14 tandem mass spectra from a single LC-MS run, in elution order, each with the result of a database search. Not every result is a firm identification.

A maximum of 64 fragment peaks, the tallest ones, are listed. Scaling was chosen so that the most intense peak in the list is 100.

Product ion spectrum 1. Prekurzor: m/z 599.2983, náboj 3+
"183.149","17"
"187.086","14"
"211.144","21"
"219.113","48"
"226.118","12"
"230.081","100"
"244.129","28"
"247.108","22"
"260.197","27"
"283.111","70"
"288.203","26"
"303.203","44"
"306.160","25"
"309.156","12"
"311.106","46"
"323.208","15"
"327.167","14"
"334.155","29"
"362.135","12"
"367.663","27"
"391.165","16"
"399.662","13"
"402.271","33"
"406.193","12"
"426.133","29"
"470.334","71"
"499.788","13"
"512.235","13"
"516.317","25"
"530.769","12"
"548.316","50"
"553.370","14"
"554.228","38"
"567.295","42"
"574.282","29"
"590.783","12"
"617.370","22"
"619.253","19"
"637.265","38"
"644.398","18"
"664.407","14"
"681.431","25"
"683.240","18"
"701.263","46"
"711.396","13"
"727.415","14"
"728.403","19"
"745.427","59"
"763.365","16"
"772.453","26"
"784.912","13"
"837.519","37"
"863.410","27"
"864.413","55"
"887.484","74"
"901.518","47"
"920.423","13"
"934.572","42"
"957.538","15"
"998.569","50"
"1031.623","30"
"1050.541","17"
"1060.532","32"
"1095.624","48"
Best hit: YM[Dioxidation]DKMPPGVQM[Oxidation]PLIK (toss-up, 40%); else YMDKM[Dioxidation]PPGVQM[Oxidation]PLIK (toss-up, 40%)
Same sequence; the site is what is uncertain.
Annotated peaks (best match): 260.197 = y2; 470.334 = y4; 617.370 = y5; 745.427 = y6; 901.518 = y8; 998.569 = y9; 499.788 = y9^2; 1095.624 = y10; 548.316 = y10^2; 701.263 = b5; 399.662 = b6^2; 553.370 = y5-CH4SO; 681.431 = y6-CH4SO; 728.403 = y6-NH3; 837.519 = y8-CH4SO; 934.572 = y9-CH4SO; 1031.623 = y10-CH4SO; 516.317 = y10-CH4SO^2

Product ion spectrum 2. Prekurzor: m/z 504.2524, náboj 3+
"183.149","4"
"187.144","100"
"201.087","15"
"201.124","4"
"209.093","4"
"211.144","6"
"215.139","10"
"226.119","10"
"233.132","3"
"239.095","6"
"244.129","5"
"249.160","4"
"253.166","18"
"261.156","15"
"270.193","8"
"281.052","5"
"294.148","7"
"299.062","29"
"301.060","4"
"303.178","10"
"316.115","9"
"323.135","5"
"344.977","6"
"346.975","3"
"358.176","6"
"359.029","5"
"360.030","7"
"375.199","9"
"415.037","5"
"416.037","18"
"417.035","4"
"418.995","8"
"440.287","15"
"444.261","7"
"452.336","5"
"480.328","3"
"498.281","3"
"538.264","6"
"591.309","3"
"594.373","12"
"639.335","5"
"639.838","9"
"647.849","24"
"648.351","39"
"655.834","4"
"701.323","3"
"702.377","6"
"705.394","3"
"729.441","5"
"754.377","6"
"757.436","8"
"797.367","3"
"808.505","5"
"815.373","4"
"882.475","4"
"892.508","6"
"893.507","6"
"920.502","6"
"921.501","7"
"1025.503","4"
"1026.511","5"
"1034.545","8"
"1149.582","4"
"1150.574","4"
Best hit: AEAEDLKEYW[Oxidation]LK (long shot, 35%)
Annotated peaks: 754.377 = y5; 882.475 = y6; 498.281 = y7^2; 655.834 = y10^2; 201.087 = b2; 444.261 = y3-H2O; 244.129 = a3

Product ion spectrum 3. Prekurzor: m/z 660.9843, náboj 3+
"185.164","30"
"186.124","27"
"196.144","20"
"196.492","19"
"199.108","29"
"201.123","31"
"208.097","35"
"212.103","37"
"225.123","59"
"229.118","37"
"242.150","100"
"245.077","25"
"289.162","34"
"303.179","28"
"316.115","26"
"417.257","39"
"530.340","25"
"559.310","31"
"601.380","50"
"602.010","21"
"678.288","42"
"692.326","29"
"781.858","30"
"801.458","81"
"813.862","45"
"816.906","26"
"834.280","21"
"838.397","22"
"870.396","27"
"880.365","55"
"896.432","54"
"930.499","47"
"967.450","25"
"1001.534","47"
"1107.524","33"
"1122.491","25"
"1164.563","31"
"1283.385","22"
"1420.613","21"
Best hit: LQIDEAM[Oxidation]M[Dioxidation]AEAEALKNR (very likely, 90%)
Annotated peaks: 289.162 = y2; 417.257 = y3; 530.340 = y4; 601.380 = y5; 801.458 = y7; 930.499 = y8; 1001.534 = y9; 1164.563 = y10; 813.862 = y14^2; 870.396 = y15^2; 242.150 = b2; 781.858 = y14-CH4SO^2; 838.397 = y15-CH4SO^2; 225.123 = b2-NH3; 201.123 = internal ID-CO; 229.118 = internal ID; 245.077 = internal DE; 316.115 = internal DEA

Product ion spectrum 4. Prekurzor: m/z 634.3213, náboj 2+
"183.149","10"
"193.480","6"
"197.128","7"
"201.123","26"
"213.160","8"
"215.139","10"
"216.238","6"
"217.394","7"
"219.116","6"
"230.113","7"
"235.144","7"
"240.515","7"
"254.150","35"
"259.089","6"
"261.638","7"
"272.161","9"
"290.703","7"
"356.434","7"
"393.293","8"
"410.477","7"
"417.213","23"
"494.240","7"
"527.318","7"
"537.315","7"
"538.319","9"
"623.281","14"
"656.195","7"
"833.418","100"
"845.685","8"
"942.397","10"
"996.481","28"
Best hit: GTIYPIEVGM[Dioxidation]R (toss-up, 40%)
Annotated peaks: 494.240 = y4; 623.281 = y5; 833.418 = y7; 417.213 = y7^2; 996.481 = y8; 272.161 = b3; 254.150 = b3-H2O; 197.128 = internal TI-H2O; 215.139 = internal TI

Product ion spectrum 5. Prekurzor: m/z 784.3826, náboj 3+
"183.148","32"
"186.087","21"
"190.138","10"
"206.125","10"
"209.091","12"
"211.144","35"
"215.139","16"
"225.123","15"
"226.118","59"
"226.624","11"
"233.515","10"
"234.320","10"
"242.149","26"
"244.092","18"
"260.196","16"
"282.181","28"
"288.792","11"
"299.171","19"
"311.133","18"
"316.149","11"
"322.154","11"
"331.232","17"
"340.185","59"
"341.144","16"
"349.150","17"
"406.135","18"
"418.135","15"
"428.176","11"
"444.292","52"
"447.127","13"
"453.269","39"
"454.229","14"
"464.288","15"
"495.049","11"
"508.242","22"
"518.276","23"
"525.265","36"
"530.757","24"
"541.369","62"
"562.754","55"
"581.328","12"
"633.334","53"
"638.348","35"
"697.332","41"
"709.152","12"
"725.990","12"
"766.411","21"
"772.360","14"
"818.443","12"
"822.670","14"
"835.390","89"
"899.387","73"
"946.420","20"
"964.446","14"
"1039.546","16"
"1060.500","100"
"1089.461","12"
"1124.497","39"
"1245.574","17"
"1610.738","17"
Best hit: unknown

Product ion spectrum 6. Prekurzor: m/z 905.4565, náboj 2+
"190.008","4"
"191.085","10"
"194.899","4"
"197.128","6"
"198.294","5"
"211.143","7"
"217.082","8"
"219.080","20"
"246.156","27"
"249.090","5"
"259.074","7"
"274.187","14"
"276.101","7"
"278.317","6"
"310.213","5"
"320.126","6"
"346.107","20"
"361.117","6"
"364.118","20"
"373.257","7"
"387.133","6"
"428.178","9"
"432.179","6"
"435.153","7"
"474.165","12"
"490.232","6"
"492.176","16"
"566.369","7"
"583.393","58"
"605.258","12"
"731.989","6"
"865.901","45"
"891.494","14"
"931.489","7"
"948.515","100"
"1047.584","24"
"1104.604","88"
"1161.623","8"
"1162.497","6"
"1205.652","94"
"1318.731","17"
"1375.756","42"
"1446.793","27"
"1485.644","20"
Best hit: no reliable match

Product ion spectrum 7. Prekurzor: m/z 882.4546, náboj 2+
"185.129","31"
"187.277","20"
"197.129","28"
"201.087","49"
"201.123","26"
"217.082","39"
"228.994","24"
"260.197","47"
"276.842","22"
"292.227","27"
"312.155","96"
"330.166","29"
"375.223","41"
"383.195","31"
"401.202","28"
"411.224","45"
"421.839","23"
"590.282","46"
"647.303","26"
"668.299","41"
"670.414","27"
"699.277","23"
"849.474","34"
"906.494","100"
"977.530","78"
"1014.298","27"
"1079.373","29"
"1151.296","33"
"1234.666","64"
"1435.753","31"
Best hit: ESIAEGSLAGYP[Oxidation]VVDLK (long shot, 30%)
Annotated peaks: 260.197 = y2; 375.223 = y3; 849.474 = y7; 906.494 = y8; 977.530 = y9; 1234.666 = y12; 217.082 = b2; 330.166 = b3; 401.202 = b4; 312.155 = b3-H2O; 383.195 = b4-H2O; 185.129 = internal IA; 201.087 = internal AE; 201.123 = internal SI

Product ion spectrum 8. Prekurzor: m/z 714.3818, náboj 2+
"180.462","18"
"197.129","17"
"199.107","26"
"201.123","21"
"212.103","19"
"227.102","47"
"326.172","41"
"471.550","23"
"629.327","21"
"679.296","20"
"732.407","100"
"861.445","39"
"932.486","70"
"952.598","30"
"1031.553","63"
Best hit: GIPEVAEPIM[Dioxidation]IAR (long shot, 35%)
Annotated peaks: 732.407 = y6; 861.445 = y7; 932.486 = y8; 1031.553 = y9; 629.327 = y11^2; 199.107 = internal PE-CO; 227.102 = internal PE; 326.172 = internal PEV

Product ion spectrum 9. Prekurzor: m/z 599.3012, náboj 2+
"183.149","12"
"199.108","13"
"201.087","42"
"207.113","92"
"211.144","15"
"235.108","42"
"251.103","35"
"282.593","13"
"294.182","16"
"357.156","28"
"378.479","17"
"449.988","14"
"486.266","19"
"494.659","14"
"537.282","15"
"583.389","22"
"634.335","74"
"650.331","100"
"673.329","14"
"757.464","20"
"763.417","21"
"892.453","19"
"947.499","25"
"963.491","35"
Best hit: AYAELP[Oxidation]GWFK (likely, 70%)
Annotated peaks: 294.182 = y2; 537.282 = y4; 650.331 = y5; 763.417 = y6; 892.453 = y7; 963.491 = y8; 235.108 = b2; 207.113 = a2; 201.087 = internal AE; 357.156 = internal P[Oxidation]GW

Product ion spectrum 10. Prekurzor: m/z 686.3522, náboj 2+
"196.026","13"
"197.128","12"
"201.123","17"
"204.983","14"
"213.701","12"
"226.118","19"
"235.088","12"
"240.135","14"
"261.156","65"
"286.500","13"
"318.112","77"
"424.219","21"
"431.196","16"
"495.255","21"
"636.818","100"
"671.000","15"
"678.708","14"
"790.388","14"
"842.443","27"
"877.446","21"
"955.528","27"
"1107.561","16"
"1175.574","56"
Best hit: VPGM[Dioxidation]LSFLAYNK (very likely, 85%)
Annotated peaks: 261.156 = y2; 424.219 = y3; 495.255 = y4; 842.443 = y7; 955.528 = y8; 1175.574 = y10; 636.818 = y11^2; 197.128 = b2; 877.446 = b8; 201.123 = internal LS; 318.112 = internal PGM[Dioxidation]; 431.196 = internal PGM[Dioxidation]L

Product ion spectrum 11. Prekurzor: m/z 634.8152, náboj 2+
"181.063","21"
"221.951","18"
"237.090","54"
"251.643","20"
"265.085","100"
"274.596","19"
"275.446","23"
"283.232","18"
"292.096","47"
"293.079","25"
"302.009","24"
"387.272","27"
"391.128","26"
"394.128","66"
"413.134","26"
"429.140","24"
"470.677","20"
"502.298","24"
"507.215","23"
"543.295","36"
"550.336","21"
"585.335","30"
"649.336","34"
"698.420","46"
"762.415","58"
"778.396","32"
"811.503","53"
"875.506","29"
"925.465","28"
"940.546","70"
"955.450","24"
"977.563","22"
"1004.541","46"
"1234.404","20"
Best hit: TM[Dioxidation]ELLM[Oxidation]DLVR (very likely, 90%)
Annotated peaks: 387.272 = y3; 502.298 = y4; 649.336 = y5; 762.415 = y6; 875.506 = y7; 1004.541 = y8; 265.085 = b2; 394.128 = b3; 507.215 = b4; 585.335 = y5-CH4SO; 698.420 = y6-CH4SO; 811.503 = y7-CH4SO; 940.546 = y8-CH4SO; 237.090 = a2

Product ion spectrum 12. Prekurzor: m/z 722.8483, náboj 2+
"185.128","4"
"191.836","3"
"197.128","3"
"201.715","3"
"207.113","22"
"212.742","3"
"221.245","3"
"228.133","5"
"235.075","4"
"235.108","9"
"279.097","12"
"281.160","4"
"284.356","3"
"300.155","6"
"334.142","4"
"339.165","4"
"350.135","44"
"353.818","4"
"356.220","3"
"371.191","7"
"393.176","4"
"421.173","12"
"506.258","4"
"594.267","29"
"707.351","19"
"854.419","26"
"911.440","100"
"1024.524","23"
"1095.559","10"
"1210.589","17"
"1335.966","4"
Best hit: AYDALGFLGM[Dioxidation]AQR (likely, 80%)
Annotated peaks: 594.267 = y5; 707.351 = y6; 854.419 = y7; 911.440 = y8; 1024.524 = y9; 1095.559 = y10; 1210.589 = y11; 235.108 = b2; 350.135 = b3; 421.173 = b4; 207.113 = a2; 393.176 = a4; 185.128 = internal AL; 235.075 = internal M[Dioxidation]A; 279.097 = internal YD; 300.155 = internal DAL; 334.142 = internal LGM[Dioxidation]

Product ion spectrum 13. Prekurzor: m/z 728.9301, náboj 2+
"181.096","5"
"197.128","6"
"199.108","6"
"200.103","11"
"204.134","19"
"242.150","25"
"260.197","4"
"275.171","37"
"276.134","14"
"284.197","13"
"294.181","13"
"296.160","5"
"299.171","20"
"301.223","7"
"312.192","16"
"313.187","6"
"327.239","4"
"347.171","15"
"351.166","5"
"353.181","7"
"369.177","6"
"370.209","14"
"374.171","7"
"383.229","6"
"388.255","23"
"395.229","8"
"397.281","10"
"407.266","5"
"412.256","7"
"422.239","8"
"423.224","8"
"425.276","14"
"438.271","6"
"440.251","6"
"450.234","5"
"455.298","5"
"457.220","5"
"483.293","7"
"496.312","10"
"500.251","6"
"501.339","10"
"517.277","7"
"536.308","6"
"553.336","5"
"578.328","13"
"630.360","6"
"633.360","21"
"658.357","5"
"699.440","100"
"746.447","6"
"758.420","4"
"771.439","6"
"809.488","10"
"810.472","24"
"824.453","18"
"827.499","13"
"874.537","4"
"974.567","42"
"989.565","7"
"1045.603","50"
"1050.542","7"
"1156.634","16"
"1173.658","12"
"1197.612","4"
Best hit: LGIQAFQPTLIAGK (likely, 75%)
Annotated peaks: 204.134 = y2; 275.171 = y3; 388.255 = y4; 501.339 = y5; 699.440 = y7; 827.499 = y8; 974.567 = y9; 1045.603 = y10; 1173.658 = y11; 284.197 = b3; 412.256 = b4; 483.293 = b5; 630.360 = b6; 758.420 = b7; 809.488 = y8-H2O; 810.472 = y8-NH3; 1156.634 = y11-NH3; 578.328 = y11-H2O^2; 395.229 = b4-NH3; 455.298 = a5; 181.096 = internal PT-H2O; 199.108 = internal PT; 200.103 = internal QA; 242.150 = internal IQ; 276.134 = internal FQ; 294.181 = internal PTL-H2O; 299.171 = internal GIQ; 312.192 = internal PTL; 313.187 = internal IQA; 347.171 = internal QAF; 370.209 = internal GIQA; 425.276 = internal PTLI; 440.251 = internal QPTL; 496.312 = internal PTLIA; 553.336 = internal PTLIAG

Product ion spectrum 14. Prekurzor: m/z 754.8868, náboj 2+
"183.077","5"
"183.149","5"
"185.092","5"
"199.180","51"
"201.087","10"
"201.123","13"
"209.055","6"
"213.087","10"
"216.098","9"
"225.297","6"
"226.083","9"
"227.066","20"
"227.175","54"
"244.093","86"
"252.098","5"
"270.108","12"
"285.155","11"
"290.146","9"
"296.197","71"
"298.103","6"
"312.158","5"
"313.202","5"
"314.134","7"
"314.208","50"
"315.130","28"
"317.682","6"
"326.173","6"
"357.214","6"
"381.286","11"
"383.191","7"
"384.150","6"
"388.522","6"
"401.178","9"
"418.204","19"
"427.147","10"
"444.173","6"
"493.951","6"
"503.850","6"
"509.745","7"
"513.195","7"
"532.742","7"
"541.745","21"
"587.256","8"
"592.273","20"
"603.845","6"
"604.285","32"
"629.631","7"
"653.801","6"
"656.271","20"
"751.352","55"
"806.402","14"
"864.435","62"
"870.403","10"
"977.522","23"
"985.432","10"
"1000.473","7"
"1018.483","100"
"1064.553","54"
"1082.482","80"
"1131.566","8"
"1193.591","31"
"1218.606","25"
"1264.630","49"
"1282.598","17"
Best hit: LLSLPDTLSW[Dioxidation]GM[Oxidation]K (very likely, 85%)
Annotated peaks: 656.271 = y5; 870.403 = y7; 985.432 = y8; 1082.482 = y9; 541.745 = y9^2; 1282.598 = y11; 227.175 = b2; 314.208 = b3; 592.273 = y5-CH4SO; 751.352 = y6-H2O; 806.402 = y7-CH4SO; 1018.483 = y9-CH4SO; 509.745 = y9-CH4SO^2; 532.742 = y9-H2O^2; 1131.566 = y10-CH4SO; 1218.606 = y11-CH4SO; 296.197 = b3-H2O; 199.180 = a2; 314.134 = internal PDT; 326.173 = internal LPD

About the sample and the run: Species: Chlorobaculum tepidum TLS. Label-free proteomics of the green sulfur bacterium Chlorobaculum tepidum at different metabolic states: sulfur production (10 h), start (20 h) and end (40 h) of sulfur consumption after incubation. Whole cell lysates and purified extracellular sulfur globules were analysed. The sample: material: extracellular sulfur globules; time: 20 hours post incubation. Cleavage enzyme: trypsin. Ions fragmented via HCD.